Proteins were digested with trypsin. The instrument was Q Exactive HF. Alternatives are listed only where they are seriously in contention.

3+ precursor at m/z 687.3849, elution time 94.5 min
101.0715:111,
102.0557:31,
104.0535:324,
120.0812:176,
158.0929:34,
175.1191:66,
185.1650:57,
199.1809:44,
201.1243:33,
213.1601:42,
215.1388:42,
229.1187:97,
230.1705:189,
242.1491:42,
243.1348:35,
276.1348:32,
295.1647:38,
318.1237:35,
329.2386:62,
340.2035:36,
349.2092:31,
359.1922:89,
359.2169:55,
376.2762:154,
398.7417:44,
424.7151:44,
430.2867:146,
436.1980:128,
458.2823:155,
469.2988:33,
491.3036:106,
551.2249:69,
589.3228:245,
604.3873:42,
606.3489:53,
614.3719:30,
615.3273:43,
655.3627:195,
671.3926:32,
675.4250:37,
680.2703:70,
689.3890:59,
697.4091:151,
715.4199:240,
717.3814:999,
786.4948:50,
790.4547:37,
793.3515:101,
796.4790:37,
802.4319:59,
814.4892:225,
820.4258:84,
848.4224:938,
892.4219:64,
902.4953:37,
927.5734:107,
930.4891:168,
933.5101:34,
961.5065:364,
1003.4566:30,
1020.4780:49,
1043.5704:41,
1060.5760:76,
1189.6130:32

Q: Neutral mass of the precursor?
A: The expression (m/z − 1.00728) × 3 evaluates to 2059.133 Da.

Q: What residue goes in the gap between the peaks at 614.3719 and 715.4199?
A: Delta = 101.0480; match: threonine (T) (residue mass 101.0477).

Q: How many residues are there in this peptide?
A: 16 amino acid residues.

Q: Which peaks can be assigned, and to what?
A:
175.1191  y(1) +R
436.1980  y(3) +TC[Carbamidomethyl]
551.2249  y(4) +D
680.2703  y(5) +E
793.3515  y(6) +L
892.4219  y(7) +V
1020.4780  y(8) +Q
329.2386  b(1) +[TMT6plex]-V
430.2867  b(2) +T
614.3719  b(4) +PS
715.4199  b(5) +T
814.4892  b(6) +V
927.5734  b(7) +L
158.0929  y(1)-NH3
318.1237  y(2)-NH3
1003.4566  y(8)-NH3
697.4091  b(5)-H2O
796.4790  b(6)-H2O
786.4948  a(6)
101.0715  imm(Q)
102.0557  imm(E)
230.1705  tag ion

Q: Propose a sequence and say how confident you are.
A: [TMT6plex]-VTPSTVLLQVLEDTC[Carbamidomethyl]R
Match probability: 99%
Also possible: none in contention

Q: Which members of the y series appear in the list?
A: y1, y3, y4, y5, y6, y7 and y8.